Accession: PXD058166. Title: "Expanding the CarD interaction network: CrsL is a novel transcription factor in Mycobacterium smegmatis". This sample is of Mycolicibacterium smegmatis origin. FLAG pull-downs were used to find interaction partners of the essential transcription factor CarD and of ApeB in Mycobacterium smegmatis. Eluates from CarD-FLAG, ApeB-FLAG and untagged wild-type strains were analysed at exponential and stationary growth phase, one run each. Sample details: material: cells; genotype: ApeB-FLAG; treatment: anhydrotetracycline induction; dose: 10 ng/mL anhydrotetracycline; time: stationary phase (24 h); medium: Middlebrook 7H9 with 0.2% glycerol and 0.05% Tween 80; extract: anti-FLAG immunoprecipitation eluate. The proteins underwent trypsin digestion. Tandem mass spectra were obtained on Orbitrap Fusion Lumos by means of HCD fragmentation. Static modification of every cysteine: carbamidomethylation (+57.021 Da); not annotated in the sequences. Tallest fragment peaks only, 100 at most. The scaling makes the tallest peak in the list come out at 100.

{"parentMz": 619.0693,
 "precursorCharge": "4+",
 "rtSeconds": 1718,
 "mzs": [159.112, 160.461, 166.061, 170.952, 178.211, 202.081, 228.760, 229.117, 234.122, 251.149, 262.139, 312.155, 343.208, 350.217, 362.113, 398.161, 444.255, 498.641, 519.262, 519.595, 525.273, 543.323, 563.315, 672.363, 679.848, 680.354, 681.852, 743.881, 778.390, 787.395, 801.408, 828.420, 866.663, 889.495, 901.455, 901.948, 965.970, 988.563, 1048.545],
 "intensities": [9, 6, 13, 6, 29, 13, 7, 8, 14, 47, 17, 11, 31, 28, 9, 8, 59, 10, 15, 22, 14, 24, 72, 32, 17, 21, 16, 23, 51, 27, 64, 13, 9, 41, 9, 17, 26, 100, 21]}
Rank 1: KVSNEWHHLVGAQSVEEVTPAR
Estimated probability: 90%
Molecular formula: C108H169N33O34
Matched intensity: 51%
Cleavages seen: 8 of 21
Organism: Mycolicibacterium smegmatis
Observed mass: 2472.248 Da
Stretches of unproven order: K1-A12, P20-R22
Annotated peaks: 343.21 is y3, 444.26 is y4, 543.32 is y5, 672.36 is y6, 801.41 is y7, 679.85 is b12(2+), 743.88 is b13(2+), 787.40 is b14(2+), 901.46 is b16(2+), 965.97 is b17(2+), 778.39 is b14-H2O(2+), 828.42 is b15-NH3(2+), 202.08 is int SN, 229.12 is int VE, 251.15 is int HL, 350.22 is int HLV, 680.35 is b12(2+) 13C